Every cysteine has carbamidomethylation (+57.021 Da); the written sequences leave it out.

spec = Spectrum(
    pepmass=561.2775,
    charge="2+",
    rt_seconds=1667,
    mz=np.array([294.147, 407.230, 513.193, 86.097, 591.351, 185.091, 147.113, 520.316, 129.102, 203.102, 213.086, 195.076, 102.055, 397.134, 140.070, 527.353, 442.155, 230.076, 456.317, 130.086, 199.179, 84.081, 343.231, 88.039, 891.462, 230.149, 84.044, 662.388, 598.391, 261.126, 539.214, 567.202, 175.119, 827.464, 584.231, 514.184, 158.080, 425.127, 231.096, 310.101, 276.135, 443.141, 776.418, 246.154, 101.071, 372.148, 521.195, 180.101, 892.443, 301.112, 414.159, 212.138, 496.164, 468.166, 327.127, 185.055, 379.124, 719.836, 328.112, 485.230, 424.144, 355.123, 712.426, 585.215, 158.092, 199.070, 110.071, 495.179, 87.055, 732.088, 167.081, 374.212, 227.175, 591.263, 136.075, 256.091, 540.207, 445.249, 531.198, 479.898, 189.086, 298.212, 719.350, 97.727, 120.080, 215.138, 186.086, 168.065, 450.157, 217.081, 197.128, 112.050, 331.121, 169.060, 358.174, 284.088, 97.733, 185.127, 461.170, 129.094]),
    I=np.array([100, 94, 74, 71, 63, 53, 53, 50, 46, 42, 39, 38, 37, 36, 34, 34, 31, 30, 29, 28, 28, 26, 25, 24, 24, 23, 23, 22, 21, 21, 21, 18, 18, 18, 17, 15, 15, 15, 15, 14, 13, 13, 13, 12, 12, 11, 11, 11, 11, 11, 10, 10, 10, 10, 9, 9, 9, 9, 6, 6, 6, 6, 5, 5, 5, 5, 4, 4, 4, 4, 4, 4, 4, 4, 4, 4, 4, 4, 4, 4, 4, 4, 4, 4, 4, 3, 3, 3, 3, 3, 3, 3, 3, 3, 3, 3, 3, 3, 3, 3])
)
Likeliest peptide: ETDNAAIIM[+15.9949]K [0.99]
PTMs: oxidation on M9 | Elemental formula: C46H80N12O18S | Calculated monoisotopic mass: 1120.5434 Da | Precursor error: -2.7 ppm | Intensity explained: 70% | Bond coverage: 8 of 9 | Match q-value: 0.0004 | Neutral mass: 1120.540 Da
Labelled peaks: 147.11 -> y1, 294.15 -> y2, 407.23 -> y3, 520.32 -> y4, 591.35 -> y5, 662.39 -> y6, 776.42 -> y7, 891.46 -> y8, 231.10 -> b2, 531.20 -> b5, 129.10 -> y1-H2O, 130.09 -> y1-NH3, 230.15 -> y2-CH4SO, 276.14 -> y2-H2O, 343.23 -> y3-CH4SO, 456.32 -> y4-CH4SO, 527.35 -> y5-CH4SO, 598.39 -> y6-CH4SO, 213.09 -> b2-H2O, 328.11 -> b3-H2O, 442.16 -> b4-H2O, 443.14 -> b4-NH3, 513.19 -> b5-H2O, 514.18 -> b5-NH3, 584.23 -> b6-H2O, 585.22 -> b6-NH3, 102.06 -> a1, 203.10 -> a2, 158.09 -> int. NA-CO, 185.13 -> int. AI, 186.09 -> int. NA, 189.09 -> int. TD-CO, 199.07 -> int. TD-H2O, 199.18 -> int. II-CO, 217.08 -> int. TD, 227.18 -> int. II, 230.08 -> int. DN, 261.13 -> int. IM[+15.9949], 298.21 -> int. AII, 301.11 -> int. DNA, 331.12 -> int. TDN, 372.15 -> int. DNAA, 374.21 -> int. IIM[+15.9949], 445.25 -> int. AIIM[+15.9949], 84.04 -> imm. E-H2O, 84.08 -> imm. K-NH3, 86.10 -> imm. L/I, 87.06 -> imm. N, 88.04 -> imm. D

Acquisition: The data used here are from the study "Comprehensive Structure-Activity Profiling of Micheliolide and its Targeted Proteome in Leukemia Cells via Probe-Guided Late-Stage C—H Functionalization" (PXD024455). The sample material stems from Homo sapiens. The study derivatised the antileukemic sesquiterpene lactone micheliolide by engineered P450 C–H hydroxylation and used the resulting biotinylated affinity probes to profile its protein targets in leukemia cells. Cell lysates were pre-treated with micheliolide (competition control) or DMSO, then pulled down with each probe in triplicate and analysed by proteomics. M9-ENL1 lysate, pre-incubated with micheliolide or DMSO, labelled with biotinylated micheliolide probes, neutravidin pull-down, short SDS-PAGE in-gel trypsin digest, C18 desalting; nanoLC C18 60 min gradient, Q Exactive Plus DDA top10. Digested with trypsin. Instrument used: Q Exactive Plus. Fragmentation used: HCD.